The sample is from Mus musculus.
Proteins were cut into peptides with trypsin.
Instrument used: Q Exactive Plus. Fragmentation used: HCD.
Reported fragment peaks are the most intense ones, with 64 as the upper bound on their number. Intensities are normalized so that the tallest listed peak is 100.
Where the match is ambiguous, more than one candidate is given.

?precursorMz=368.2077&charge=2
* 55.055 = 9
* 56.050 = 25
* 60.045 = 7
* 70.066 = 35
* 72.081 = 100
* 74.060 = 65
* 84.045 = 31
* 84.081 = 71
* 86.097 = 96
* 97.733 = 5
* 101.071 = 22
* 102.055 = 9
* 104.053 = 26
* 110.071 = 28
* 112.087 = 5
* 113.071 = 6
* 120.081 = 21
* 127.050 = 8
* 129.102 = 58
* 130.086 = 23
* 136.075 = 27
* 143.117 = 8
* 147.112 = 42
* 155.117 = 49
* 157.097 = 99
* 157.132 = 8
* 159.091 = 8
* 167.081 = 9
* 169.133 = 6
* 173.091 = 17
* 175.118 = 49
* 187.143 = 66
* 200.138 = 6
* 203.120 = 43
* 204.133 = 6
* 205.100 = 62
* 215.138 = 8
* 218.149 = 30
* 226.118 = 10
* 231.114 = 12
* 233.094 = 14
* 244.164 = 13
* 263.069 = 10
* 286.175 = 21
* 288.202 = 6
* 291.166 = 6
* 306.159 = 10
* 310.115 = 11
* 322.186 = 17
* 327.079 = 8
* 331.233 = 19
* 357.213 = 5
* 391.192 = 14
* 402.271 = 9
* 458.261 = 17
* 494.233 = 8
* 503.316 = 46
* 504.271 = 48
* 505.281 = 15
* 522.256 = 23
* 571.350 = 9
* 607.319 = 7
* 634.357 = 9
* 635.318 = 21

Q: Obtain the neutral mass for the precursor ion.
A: 734.401 Da, which is the difference m/z − 1.00728 multiplied by 2.

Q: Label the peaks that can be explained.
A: y1 +K (147.11) | y2 +A (218.15) | y3 +L (331.23) | y4 +A (402.27) | y5 +T (503.32) | y6 +M (634.36) | b2 +TM (233.09) | y1-H2O (129.10) | y1-NH3 (130.09) | y2-H2O (200.14) | a1 (74.06) | a2 (205.10) | int. TAL (286.18) | int. TALA (357.21) | Imm-K-NH3 (84.08) | Imm-L/I (86.10) | Imm-M (104.05)

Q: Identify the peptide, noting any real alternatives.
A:
1) TMTALAK, probability 99%

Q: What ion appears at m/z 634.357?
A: That peak, m/z 634.357, is y6: the last 6 residues (MTALAK), charge 1+.

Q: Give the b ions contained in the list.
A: b2.

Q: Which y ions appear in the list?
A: y1, y2, y3, y4, y5 and y6.

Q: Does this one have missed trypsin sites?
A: Zero.